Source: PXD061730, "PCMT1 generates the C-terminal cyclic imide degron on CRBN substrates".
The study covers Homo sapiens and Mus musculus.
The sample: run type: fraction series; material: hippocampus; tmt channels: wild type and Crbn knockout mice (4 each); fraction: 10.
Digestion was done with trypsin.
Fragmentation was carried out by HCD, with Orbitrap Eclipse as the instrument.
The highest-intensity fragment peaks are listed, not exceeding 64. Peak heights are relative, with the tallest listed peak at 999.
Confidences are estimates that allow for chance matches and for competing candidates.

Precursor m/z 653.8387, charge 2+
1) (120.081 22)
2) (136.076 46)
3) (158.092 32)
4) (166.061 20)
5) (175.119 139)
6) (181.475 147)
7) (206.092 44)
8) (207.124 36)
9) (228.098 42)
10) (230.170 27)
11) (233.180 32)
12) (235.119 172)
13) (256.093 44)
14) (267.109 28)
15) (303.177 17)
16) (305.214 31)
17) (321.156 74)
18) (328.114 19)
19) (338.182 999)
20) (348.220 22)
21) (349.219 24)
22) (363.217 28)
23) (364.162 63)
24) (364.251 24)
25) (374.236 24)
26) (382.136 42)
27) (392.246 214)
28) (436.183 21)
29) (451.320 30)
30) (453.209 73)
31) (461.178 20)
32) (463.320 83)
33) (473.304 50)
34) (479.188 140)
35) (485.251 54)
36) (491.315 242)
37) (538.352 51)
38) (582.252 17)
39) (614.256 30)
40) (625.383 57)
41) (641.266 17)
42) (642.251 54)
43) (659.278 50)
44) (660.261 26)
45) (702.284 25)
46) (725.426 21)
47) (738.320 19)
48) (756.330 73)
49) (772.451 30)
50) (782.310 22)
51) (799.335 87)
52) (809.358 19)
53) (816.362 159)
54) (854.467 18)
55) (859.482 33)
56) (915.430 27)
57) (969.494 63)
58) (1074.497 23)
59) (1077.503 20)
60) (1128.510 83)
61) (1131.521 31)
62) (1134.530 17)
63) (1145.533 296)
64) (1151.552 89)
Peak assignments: {"y1+": 175.119, "y2+": 338.182, "y3+": 453.209, "y4+": 582.252, "y6+": 816.362, "y7+": 915.430, "b1+": 392.246, "b2+": 491.315, "b4+": 725.426, "b4++": 363.217, "b5+": 854.467, "b6+": 969.494, "b6++": 485.251, "y1-NH3+": 158.092, "y2-NH3+": 321.156, "y3-NH3+": 436.183, "y5-NH3+": 702.284, "y6-NH3+": 799.335, "b2-H2O+": 473.304, "a1+": 364.251, "a2+": 463.320, "int PH-CO": 207.124, "int PH": 235.119, "int HE": 267.109, "int PHE": 364.162, "int HED": 382.136, "int PHED": 479.188, "int PHEDY": 642.251, "imm. Y": 136.076, "intact tag": 305.214}
Suggested sequence: [+304.2071]-SVPHEDYR
P(correct): 0.99
Alternatives: none
Mods: a TMTpro tag on the N-terminus; Precursor mass error: -0.7 ppm; Share of listed intensity explained: 67%; From protein: Myelin expression factor 2 (Myef2, Q8C854); Organism: Mus musculus